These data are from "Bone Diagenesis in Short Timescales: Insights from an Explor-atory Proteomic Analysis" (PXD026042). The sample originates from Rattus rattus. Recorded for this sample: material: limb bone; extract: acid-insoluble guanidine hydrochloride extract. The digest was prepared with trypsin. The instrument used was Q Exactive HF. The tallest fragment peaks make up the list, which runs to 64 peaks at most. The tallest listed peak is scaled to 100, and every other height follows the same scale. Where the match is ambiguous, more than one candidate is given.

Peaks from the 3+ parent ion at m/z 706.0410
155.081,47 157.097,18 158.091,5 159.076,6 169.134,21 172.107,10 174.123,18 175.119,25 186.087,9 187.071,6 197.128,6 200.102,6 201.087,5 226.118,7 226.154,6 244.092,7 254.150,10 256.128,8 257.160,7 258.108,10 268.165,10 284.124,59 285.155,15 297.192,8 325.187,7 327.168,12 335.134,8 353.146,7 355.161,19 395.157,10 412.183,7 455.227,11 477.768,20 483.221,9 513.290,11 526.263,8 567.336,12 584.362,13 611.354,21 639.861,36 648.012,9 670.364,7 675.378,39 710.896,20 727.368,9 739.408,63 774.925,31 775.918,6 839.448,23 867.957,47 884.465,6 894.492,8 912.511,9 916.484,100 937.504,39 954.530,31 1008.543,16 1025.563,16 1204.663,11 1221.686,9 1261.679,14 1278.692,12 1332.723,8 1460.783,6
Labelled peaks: none made
Interpretation: no peptide assigned
Measured neutral mass: 2115.101 Da